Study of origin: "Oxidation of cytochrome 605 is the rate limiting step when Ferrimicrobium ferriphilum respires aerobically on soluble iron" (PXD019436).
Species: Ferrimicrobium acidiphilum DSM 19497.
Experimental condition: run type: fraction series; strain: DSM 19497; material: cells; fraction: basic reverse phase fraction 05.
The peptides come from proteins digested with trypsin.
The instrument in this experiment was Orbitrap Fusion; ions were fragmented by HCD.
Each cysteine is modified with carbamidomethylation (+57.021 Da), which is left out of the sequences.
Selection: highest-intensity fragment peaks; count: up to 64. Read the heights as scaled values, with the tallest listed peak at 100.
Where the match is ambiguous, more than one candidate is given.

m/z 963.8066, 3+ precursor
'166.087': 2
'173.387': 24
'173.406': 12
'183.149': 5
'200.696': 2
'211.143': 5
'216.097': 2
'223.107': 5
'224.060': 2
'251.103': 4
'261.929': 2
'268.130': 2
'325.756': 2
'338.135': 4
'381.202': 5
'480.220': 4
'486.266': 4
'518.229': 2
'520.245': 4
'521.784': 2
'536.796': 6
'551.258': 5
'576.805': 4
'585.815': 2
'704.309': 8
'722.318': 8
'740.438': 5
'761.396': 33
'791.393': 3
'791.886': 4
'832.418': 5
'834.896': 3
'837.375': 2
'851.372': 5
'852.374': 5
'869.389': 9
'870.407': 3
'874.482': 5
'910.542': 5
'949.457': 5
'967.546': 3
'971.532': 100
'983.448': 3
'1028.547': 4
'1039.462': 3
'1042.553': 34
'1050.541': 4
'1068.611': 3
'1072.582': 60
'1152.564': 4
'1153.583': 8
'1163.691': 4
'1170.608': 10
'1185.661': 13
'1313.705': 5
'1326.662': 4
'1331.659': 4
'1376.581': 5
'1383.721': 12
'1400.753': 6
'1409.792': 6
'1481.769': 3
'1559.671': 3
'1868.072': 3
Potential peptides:
* SYSPTWFTYNELSQITPLPIAW(kyn)DR | 85%
Mods: oxidation to kynurenine on W22
Theoretical neutral mass: 2888.4021 Da
Precursor error: -1.4 ppm
Matched intensity: 62%
Bond coverage: 13 of 23
Protein match: Periplasmic oligopeptide-binding protein (oppA, A0A0D8FXN5)
Order not fixed by the main ion series: S1-Y2, P4-W6, T8-E11, S13-Q14, P19-I20, W22-R24
Assignments:
m/z 183.15: internal-PL-CO
m/z 211.14: internal-PL
m/z 216.10: internal-SQ
m/z 223.11: a2+
m/z 251.10: b2+
m/z 338.14: b3+
m/z 381.20: y6++
m/z 480.22: y3+
m/z 486.27: y8++
m/z 518.23: b5-H2O+
m/z 536.80: y9++
m/z 551.26: y4+
m/z 704.31: b6-H2O+
m/z 722.32: b6+
m/z 761.40: y6+
m/z 851.37: b7-H2O+
m/z 852.37: b7-H2O+ iso1
m/z 869.39: b7+
m/z 874.48: y7+
m/z 971.53: y8+
m/z 1072.58: y9+
m/z 1185.66: y10+
m/z 1376.58: b11+
m/z 1383.72: y12-NH3+
m/z 1400.75: y12+
m/z 1559.67: b13-NH3+